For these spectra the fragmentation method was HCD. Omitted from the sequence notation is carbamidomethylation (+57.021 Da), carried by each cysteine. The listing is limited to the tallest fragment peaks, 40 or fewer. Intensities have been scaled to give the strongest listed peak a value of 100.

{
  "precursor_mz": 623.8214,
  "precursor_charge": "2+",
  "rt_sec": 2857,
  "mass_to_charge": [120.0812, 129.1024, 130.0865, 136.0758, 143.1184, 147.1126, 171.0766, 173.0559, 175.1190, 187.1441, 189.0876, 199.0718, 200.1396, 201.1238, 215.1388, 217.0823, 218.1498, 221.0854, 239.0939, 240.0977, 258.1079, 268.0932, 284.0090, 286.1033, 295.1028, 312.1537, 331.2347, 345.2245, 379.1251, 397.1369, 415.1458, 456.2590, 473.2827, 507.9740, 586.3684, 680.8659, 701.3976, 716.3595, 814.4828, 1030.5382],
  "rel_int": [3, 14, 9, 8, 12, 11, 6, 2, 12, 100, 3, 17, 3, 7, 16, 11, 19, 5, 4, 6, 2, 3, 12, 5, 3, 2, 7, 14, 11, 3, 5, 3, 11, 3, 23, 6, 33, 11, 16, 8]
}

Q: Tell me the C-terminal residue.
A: Arginine, R.

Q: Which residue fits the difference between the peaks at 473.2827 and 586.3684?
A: Gap: 113.0857 | Match: leucine or isoleucine (L/I) | Residue mass: 113.0841

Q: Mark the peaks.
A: y6+ = 701.3976, y5+ = 586.3684, b2-H2O+ = 199.0718, y7+ = 814.4828, y3+ = 345.2245, y1+ = 175.1190, y4+ = 473.2827, b2+ = 217.0823, b4-H2O+ = 415.1458, b3-H2O+ = 286.1033, a2+ = 189.0876, y4-NH3+ = 456.2590

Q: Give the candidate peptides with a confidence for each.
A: ESSELDLQGIR
Certainty: fairly confident

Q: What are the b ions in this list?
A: b2.